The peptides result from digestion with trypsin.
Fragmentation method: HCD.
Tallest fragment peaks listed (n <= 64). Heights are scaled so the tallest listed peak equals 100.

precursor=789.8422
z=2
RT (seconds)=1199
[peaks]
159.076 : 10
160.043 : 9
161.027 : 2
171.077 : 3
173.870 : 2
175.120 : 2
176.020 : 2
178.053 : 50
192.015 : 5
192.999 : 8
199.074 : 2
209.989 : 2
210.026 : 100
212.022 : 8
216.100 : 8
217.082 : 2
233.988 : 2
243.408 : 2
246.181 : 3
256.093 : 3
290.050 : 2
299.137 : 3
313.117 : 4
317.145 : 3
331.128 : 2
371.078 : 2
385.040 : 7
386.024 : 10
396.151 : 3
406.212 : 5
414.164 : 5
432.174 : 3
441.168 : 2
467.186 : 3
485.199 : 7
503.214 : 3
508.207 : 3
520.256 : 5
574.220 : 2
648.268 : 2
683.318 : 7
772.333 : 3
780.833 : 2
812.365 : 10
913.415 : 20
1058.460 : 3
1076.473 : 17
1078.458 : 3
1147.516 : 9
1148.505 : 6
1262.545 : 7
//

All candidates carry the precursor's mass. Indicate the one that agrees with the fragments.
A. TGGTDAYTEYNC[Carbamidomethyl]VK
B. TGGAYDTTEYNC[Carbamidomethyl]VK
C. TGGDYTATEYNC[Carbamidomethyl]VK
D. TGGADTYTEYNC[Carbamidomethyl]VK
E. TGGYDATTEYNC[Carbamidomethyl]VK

A - TGGTDAYTEYNC[Carbamidomethyl]VK. The b and y ion matches total 14 for A, 8 for B, 9 for C, 10 for D and 8 for E.

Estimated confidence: near certain, 99%
What each peak is: 246.181 (y2), 406.212 (y3), 520.256 (y4), 683.318 (y5), 812.365 (y6), 913.415 (y7), 1076.473 (y8), 1147.516 (y9), 1262.545 (y10), 159.076 (b2), 216.100 (b3), 317.145 (b4), 432.174 (b5), 503.214 (b6), 1058.460 (y8-H2O), 299.137 (b4-H2O), 414.164 (b5-H2O), 485.199 (b6-H2O), 648.268 (b7-H2O), 780.833 (prec-H2O²⁺), 331.128 (GGTD internal), 508.207 (TEYN internal)